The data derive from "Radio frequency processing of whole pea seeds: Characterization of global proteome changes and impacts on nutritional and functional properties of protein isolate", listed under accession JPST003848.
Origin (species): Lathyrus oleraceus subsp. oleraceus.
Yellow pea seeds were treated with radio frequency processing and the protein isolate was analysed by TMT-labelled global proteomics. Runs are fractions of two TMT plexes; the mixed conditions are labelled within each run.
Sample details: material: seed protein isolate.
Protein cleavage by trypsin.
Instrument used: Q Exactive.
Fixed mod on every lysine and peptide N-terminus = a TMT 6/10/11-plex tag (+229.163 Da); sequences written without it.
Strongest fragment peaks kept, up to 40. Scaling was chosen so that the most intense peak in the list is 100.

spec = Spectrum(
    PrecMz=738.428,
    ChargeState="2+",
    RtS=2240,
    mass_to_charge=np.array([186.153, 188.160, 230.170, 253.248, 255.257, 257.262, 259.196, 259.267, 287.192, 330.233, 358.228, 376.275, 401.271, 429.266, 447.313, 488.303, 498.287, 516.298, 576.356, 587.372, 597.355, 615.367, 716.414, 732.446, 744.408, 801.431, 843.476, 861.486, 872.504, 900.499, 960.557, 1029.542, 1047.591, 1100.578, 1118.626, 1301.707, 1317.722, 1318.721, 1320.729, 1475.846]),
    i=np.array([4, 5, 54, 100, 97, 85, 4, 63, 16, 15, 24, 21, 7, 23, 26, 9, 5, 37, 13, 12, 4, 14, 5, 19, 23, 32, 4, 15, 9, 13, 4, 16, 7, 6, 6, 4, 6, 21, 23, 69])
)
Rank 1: GAASVEGVEAK
Match confidence: almost certain, 99%
PTMs: only the fixed ones; Molecular formula: C58[13C]8H112N14[15N]2O21; Calculated monoisotopic mass: 1474.8397 Da; From protein: NAD(P)H dehydrogenase (quinone) (KIW84_072770, A0A9D4VPG2); Location: 27-37; Protein's organism: Pisum sativum; Measured neutral mass: 1474.841 Da
Identified fragments:
376.275 y1
447.313 y2
576.356 y3
732.446 y5
861.486 y6
960.557 y7
1047.591 y8
1118.626 y9
287.192 b1
358.228 b2
429.266 b3
516.298 b4
615.367 b5
744.408 b6
801.431 b7
900.499 b8
1029.542 b9
1100.578 b10
843.476 y6-H2O
498.287 b4-H2O
597.355 b5-H2O
259.196 a1
330.233 a2
401.271 a3
488.303 a4
587.372 a5
716.414 a6
872.504 a8
1475.846 parent
230.170 tag ion